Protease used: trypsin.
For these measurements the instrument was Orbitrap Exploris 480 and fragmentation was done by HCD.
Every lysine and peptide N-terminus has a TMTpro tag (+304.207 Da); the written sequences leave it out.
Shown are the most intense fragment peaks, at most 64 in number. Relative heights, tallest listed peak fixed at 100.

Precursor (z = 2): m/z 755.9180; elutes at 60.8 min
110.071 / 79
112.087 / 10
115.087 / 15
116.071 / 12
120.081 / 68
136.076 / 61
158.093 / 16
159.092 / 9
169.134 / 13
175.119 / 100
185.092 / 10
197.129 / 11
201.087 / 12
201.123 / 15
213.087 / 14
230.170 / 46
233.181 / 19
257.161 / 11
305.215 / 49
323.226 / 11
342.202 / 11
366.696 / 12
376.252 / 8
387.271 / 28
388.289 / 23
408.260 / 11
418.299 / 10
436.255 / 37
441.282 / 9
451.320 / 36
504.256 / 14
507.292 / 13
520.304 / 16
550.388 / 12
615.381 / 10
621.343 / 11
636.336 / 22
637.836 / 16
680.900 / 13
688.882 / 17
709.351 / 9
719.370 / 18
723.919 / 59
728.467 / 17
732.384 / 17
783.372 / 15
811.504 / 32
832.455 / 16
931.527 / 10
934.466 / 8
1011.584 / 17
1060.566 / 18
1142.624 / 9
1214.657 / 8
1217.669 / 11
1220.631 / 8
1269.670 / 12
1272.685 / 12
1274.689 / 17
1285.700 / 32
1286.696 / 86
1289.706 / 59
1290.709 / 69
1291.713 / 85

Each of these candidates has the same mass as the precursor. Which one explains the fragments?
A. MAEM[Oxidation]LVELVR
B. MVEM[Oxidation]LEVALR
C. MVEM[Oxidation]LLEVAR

Result: A, MAEM[Oxidation]LVELVR. b and y ions with a match: 8 for A, 2 for B and 2 for C.

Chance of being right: 99%
Marked peaks:
- 175.119: y1
- 723.919: p-CH4SO++
- 305.215: whole tag
- 436.255: b1
- 811.504: y7-CH4SO
- 387.271: y3
- 636.336: b3
- 1060.566: b7-CH4SO
- 719.370: b4-CH4SO
- 1011.584: y9-CH4SO
- 728.467: y6
- 832.455: b5-CH4SO
- 158.093: y1-NH3
- 783.372: b4
- 507.292: b2
- 408.260: a1
- 257.161: y2-NH3
- 931.527: b6-CH4SO
- 615.381: y5
- 112.087: imm. R-NH3